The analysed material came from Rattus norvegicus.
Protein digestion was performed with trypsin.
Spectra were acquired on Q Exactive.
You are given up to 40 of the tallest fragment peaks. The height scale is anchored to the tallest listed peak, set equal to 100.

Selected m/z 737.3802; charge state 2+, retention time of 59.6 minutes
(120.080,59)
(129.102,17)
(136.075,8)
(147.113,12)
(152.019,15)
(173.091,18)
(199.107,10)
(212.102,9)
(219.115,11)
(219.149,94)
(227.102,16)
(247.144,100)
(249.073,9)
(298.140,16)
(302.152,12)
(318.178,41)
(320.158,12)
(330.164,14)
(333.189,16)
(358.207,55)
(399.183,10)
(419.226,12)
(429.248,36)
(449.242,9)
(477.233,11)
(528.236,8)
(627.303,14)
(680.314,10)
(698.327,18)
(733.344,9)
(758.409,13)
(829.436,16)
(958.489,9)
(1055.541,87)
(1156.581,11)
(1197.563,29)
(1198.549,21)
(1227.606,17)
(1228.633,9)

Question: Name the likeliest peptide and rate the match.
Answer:
#1 VFATPEATEVAPNK, 0.99

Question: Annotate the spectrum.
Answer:
ion	m/z
y1	147.113
y3	358.207
y4	429.248
y7	758.409
y8	829.436
y9	958.489
y10	1055.541
y11	1156.581
y12	1227.606
b2	247.144
b3	318.178
b4	419.226
y1-H2O	129.102
b6-H2O	627.303
a2	219.149
AT internal	173.091
TP internal	199.107
PN internal	212.102
PE internal	227.102
PEA internal	298.140
FAT-H2O internal	302.152
FAT internal	320.158
TEV internal	330.164
imm. F	120.080

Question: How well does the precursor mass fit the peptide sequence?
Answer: We calculate m/z 737.3828, so the error is -3.6 ppm.

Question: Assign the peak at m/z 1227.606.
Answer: Ion: y12. m/z: 1227.606. Corresponds to the last 12 residues (ATPEATEVAPNK), charge 1+.

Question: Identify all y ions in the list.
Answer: y1, y3, y4, y7, y8, y9, y10, y11 and y12.

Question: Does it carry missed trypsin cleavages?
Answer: No missed sites.